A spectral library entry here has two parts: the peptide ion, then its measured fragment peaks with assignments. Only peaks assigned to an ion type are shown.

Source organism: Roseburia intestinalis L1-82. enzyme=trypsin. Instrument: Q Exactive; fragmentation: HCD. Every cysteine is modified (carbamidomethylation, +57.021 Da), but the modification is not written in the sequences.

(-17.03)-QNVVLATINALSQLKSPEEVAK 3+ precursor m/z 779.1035
m/z 325.15 intensidad 100.00 b3+
m/z 424.22 intensidad 77.98 b4+
m/z 297.16 intensidad 59.81 a3+
m/z 396.22 intensidad 37.67 a4+
m/z 759.39 intensidad 25.29 y7+
m/z 900.50 intensidad 24.33 y17++ M+1
m/z 1215.66 intensidad 19.84 y11+
m/z 900.00 intensidad 19.74 y17++
m/z 672.36 intensidad 19.03 y6+
m/z 218.15 intensidad 17.00 y2+
m/z 537.30 intensidad 14.38 b5+
m/z 956.54 intensidad 12.36 y18++
m/z 864.48 intensidad 11.88 y16++
m/z 887.48 intensidad 11.49 y8+
m/z 299.17 intensidad 10.63 int INA
m/z 226.08 intensidad 10.33 b2+
m/z 757.41 intensidad 10.09 y14++
m/z 268.17 intensidad 9.24 int LAT-H2O
m/z 317.22 intensidad 8.91 y3+
m/z 1000.57 intensidad 8.79 y9+
m/z 400.22 intensidad 7.87 int ATIN
m/z 286.18 intensidad 7.13 int LAT
m/z 1329.74 intensidad 6.91 y12+ M+1
m/z 329.18 intensidad 6.90 int TIN
m/z 185.16 intensidad 6.88 int VL-CO
m/z 1328.74 intensidad 6.76 y12+
m/z 213.16 intensidad 6.74 int VL
m/z 1513.82 intensidad 6.24 y14+
m/z 608.34 intensidad 6.01 b6+
m/z 446.26 intensidad 5.86 y4+
m/z 1399.78 intensidad 5.86 y13+
m/z 228.13 intensidad 5.65 int IN
m/z 1128.63 intensidad 5.59 y10+
m/z 813.96 intensidad 5.04 y15++
ID confidence: very strong, 99%

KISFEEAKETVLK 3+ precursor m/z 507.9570
m/z 129.10 intensidad 100.00 y1-H2O+
m/z 147.11 intensidad 29.08 y1+
m/z 130.09 intensidad 24.07 y1-NH3+
m/z 640.84 intensidad 18.26 y11++
m/z 120.08 intensidad 14.73 immonium F
m/z 260.20 intensidad 13.11 y2+
m/z 697.38 intensidad 9.05 y12++
m/z 589.35 intensidad 8.55 y5+
m/z 502.28 intensidad 8.09 precursor-NH3+++
m/z 242.19 intensidad 5.69 b2+
m/z 597.32 intensidad 5.22 y10++
m/z 788.49 intensidad 4.99 y7+
m/z 717.45 intensidad 4.82 y6+
m/z 394.75 intensidad 4.75 y7++
m/z 917.53 intensidad 4.60 y8+
m/z 1046.57 intensidad 4.18 y9+
ID confidence: very strong, 99%

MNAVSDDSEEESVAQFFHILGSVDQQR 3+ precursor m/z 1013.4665
m/z 317.13 intensidad 100.00 b3+
m/z 246.09 intensidad 74.27 b2+
m/z 902.47 intensidad 32.25 y8+
m/z 431.24 intensidad 28.56 y3+
m/z 789.38 intensidad 27.78 y7+
m/z 1312.10 intensidad 21.15 y23++
m/z 1152.61 intensidad 16.91 y10+
m/z 227.18 intensidad 14.43 int IL
m/z 1015.56 intensidad 14.39 y9+
m/z 1645.85 intensidad 13.53 y14+
m/z 1446.75 intensidad 12.12 y12+
m/z 1299.68 intensidad 12.10 y11+
m/z 388.20 intensidad 10.05 a4+
m/z 285.16 intensidad 8.50 int NAV
m/z 229.06 intensidad 8.05 b2-NH3+
m/z 546.26 intensidad 7.27 y4+
m/z 1574.81 intensidad 7.26 y13+
m/z 1361.63 intensidad 6.87 y24++
m/z 1268.58 intensidad 6.33 y22++
m/z 416.20 intensidad 5.65 b4+
m/z 1045.52 intensidad 5.55 y18++
m/z 916.48 intensidad 4.98 y16++
m/z 300.10 intensidad 4.93 b3-NH3+
m/z 259.09 intensidad 4.89 int EE
m/z 1211.08 intensidad 4.79 y21++
m/z 732.36 intensidad 4.57 y6+
m/z 318.09 intensidad 4.35 int SDD
ID confidence: very strong, 99%